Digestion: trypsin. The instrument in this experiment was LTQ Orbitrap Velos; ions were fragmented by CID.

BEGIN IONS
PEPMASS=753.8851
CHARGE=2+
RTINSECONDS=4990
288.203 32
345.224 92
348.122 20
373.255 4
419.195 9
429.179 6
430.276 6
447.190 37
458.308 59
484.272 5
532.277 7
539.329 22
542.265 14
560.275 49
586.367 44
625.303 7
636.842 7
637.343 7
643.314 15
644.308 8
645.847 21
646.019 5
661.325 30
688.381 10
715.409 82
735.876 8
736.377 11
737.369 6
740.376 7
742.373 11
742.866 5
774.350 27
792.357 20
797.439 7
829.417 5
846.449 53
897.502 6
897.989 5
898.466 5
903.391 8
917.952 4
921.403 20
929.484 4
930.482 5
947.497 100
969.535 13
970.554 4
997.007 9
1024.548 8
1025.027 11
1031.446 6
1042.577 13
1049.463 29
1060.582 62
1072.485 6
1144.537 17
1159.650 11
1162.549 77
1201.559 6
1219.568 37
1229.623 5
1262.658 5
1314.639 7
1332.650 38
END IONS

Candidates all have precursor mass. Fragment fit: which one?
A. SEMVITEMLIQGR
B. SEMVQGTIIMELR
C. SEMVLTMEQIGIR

C (SEMVLTMEQIGIR).

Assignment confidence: 99%
Fragment ions: y2 288.20; y3 345.22; b3 348.12; a4 419.20; b4-H2O 429.18; b4 447.19; y4 458.31; a5 532.28; b5-H2O 542.27; b5 560.28; y5 586.37; y11-H2O^2 636.84; y11-H2O^2+i 637.34; b6-H2O 643.31; y11^2 645.85; b6 661.33; y6 715.41; b7-H2O 774.35; b7 792.36; y7-NH3 829.42; y7 846.45; b8-H2O 903.39; b8 921.40; y8-H2O 929.48; y8-H2O+i 930.48; y8 947.50; b9-H2O 1031.45; y9-H2O 1042.58; b9 1049.46; y9 1060.58; b10-H2O 1144.54; y10 1159.65; b10 1162.55; b11-H2O 1201.56; b11 1219.57; b12-H2O 1314.64; b12 1332.65